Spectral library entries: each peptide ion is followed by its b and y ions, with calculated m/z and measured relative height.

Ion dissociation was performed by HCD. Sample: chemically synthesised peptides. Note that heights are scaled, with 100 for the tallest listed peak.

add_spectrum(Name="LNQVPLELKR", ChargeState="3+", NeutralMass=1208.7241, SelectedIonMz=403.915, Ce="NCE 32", mzs=np.array([755.477, 378.242, 545.341, 658.425, 175.119, 416.298, 228.134, 854.546, 303.214, 427.777, 329.716, 356.193, 208.653, 455.261]), intensities=np.array([100, 65, 26, 20, 16, 13, 12, 9, 6, 5, 4, 4, 3, 2]), ann=["y(6)", "y(6)²⁺", "y(4)", "y(5)", "y(1)", "y(3)", "b(2)", "y(7)", "y(2)", "y(7)²⁺", "y(5)²⁺", "b(3)", "y(3)²⁺", "b(4)"])

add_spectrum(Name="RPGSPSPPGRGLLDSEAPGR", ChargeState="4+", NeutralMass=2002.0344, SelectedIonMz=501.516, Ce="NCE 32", mzs=np.array([662.852, 711.378, 582.299, 329.193, 400.230, 694.376, 398.215, 802.413, 474.588, 616.305, 737.892, 529.273, 175.119, 803.421, 165.100, 636.862, 580.320, 232.140, 614.326, 311.183, 731.332, 754.894, 248.137, 254.161, 291.653, 535.278]), intensities=np.array([100, 71, 60, 59, 48, 43, 39, 31, 27, 21, 19, 16, 15, 15, 13, 11, 10, 8, 7, 6, 6, 6, 5, 4, 4, 4]), ann=["y(13)²⁺", "y(14)²⁺", "b(6)", "y(3)", "y(4)", "b(14)²⁺", "b(4)", "b(16)²⁺", "y(14)³⁺", "y(6)", "b(15)²⁺", "y(5)", "y(1)", "y(16)²⁺", "y(3)²⁺", "b(13)²⁺", "b(12)²⁺", "y(2)", "y(12)²⁺", "b(3)", "y(7)", "y(15)²⁺", "b(5)²⁺", "b(2)", "b(6)²⁺", "b(16)³⁺"])

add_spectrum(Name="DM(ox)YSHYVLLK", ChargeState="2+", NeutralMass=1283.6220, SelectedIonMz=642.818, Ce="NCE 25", mzs=np.array([147.113, 263.070, 585.305, 260.197, 1022.567, 1025.440, 373.281, 511.787, 859.504, 912.356, 1138.524, 635.413, 772.472, 426.133, 472.349, 813.287]), intensities=np.array([100, 100, 83, 67, 67, 67, 50, 50, 50, 50, 50, 33, 33, 17, 17, 17]), ann=["y(1)", "b(2)", "y(9)²⁺", "y(2)", "y(8)", "b(8)", "y(3)", "y(8)²⁺", "y(7)", "b(7)", "b(9)", "y(5)", "y(6)", "b(3)", "y(4)", "b(6)"])

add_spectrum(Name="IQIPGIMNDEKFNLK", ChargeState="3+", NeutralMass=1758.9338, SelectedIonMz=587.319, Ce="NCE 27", mzs=np.array([703.361, 242.150, 759.903, 355.234, 654.834, 1138.556, 147.113, 569.782, 626.324, 823.932, 1007.516, 260.197, 521.308, 778.446]), intensities=np.array([100, 46, 37, 7, 4, 3, 2, 2, 2, 2, 2, 1, 1, 1]), ann=["y(12)²⁺", "b(2)", "y(13)²⁺", "b(3)", "y(11)²⁺", "y(9)", "y(1)", "y(9)²⁺", "y(10)²⁺", "y(14)²⁺", "y(8)", "y(2)", "y(4)", "y(6)"])

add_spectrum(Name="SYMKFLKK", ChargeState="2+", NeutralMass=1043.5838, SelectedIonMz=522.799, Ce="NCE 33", mzs=np.array([147.113, 794.496, 251.103, 663.455, 535.360, 657.307, 275.208, 770.391, 898.486, 479.283, 397.751, 382.143]), intensities=np.array([100, 69, 48, 37, 28, 24, 22, 22, 12, 11, 7, 5]), ann=["y(1)", "y(6)", "b(2)", "y(5)", "y(4)", "b(5)", "y(2)", "b(6)", "b(7)", "y(7)²⁺", "y(6)²⁺", "b(3)"])

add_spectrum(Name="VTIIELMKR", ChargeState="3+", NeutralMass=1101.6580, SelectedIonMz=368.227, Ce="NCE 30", mzs=np.array([676.381, 789.465, 547.338, 395.236, 175.119, 434.254, 201.123, 451.778, 338.694, 303.214, 274.173, 502.302, 902.549]), intensities=np.array([100, 93, 45, 32, 24, 19, 12, 10, 8, 7, 5, 5, 2]), ann=["y(5)", "y(6)", "y(4)", "y(6)²⁺", "y(1)", "y(3)", "b(2)", "y(7)²⁺", "y(5)²⁺", "y(2)", "y(4)²⁺", "y(8)²⁺", "y(7)"])

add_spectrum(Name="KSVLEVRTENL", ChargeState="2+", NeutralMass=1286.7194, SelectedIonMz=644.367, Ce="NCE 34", mzs=np.array([1159.632, 973.531, 860.447, 1072.600, 731.405, 216.134, 632.336, 315.203, 578.820, 428.287, 246.145, 521.798, 557.329, 656.398, 1042.589, 132.102]), intensities=np.array([100, 84, 76, 60, 59, 23, 17, 16, 14, 9, 7, 7, 7, 4, 4, 3]), ann=["y(10)", "y(8)", "y(7)", "y(9)", "y(6)", "b(2)", "y(5)", "b(3)", "b(10)²⁺", "b(4)", "y(2)", "b(9)²⁺", "b(5)", "b(6)", "b(9)", "y(1)"])

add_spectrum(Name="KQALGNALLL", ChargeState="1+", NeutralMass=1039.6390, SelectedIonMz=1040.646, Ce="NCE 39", mzs=np.array([328.198, 441.282, 683.383, 257.161, 612.346, 498.303, 796.468, 245.186, 909.552]), intensities=np.array([100, 78, 63, 46, 39, 26, 24, 11, 7]), ann=["b(3)", "b(4)", "b(7)", "b(2)", "b(6)", "b(5)", "b(8)", "y(2)", "b(9)"])

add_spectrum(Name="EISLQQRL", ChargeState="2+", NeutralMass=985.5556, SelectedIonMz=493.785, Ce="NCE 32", mzs=np.array([744.436, 544.320, 416.262, 657.404, 243.134, 288.203, 272.664, 329.206, 330.166, 132.102, 857.520]), intensities=np.array([100, 63, 28, 20, 8, 7, 2, 2, 2, 1, 1]), ann=["y(6)", "y(4)", "y(3)", "y(5)", "b(2)", "y(2)", "y(4)²⁺", "y(5)²⁺", "b(3)", "y(1)", "y(7)"])

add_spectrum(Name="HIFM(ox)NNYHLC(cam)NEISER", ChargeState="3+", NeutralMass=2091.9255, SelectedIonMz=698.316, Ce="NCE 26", mzs=np.array([921.898, 251.150, 978.441, 907.394, 1020.478, 537.235, 579.272, 593.777, 848.364, 936.403, 795.335, 1157.537]), intensities=np.array([100, 43, 29, 19, 19, 14, 10, 10, 10, 10, 5, 5]), ann=["y(14)²⁺", "b(2)", "y(15)²⁺", "y(7)", "y(8)", "b(8)²⁺", "y(9)²⁺", "b(9)²⁺", "y(13)²⁺", "b(7)", "b(12)²⁺", "y(9)"])